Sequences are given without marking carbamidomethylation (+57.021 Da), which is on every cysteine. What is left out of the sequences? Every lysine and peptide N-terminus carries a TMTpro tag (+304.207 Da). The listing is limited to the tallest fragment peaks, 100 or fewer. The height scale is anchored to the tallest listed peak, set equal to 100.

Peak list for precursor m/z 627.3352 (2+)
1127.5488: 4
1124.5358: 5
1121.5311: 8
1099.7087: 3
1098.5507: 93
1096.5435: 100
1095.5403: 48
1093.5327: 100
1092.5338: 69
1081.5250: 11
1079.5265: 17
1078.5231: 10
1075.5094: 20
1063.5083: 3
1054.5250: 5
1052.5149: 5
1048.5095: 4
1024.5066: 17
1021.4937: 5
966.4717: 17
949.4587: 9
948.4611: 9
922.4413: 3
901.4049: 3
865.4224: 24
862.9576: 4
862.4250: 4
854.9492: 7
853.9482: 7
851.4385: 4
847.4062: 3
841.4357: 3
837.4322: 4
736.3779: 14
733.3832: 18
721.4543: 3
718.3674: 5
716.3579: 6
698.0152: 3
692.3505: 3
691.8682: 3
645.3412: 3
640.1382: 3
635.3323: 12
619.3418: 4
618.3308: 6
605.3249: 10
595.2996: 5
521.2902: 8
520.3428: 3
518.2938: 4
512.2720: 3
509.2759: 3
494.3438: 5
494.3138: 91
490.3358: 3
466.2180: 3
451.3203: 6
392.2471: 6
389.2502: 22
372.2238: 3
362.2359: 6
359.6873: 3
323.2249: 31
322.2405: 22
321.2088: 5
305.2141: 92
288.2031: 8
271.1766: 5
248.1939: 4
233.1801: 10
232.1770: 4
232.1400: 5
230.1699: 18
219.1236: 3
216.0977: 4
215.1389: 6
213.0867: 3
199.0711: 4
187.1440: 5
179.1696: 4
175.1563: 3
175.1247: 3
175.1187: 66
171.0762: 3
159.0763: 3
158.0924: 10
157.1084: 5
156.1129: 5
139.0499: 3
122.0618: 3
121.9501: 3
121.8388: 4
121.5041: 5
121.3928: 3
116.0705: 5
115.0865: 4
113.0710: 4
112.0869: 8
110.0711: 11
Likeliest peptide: SENTETLR - 99%
Modified residues: only the fixed ones | Theoretical neutral mass: 1252.6584 Da | Error: -2.0 ppm | Explained intensity: 29% | Backbone bonds with an ion: 7 of 7 | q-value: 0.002 | From protein: Thrombospondin-2 (THBS2, P35442) | Position in protein: 238-245 | Taxon: Homo sapiens | Peptide ends: one end was not made by the enzyme | Order not shown by the fragments: none
Identified fragments: 305.2141 = cleaved tag, 175.1187 = y1, 865.4224 = b5, 389.2502 = y3, 733.3832 = y6, 966.4717 = b6, 736.3779 = b4, 635.3323 = b3, 158.0924 = y1-NH3, 949.4587 = b6-H2O isotope, 948.4611 = b6-H2O, 288.2031 = y2, 521.2902 = b2, 112.0869 = Imm-R-NH3, 716.3579 = y6-NH3, 618.3308 = p-H2O++, 392.2471 = b1, 271.1766 = y2-NH3, 157.1084 = y1-H2O, 718.3674 = b4-H2O, 862.4250 = y7, 518.2938 = y4, 619.3418 = y5, 837.4322 = a5, 372.2238 = y3-NH3, 847.4062 = b5-H2O

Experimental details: Source organism: Homo sapiens. The proteins underwent trypsin digestion. Which instrument and fragmentation? Orbitrap Exploris 480 and HCD.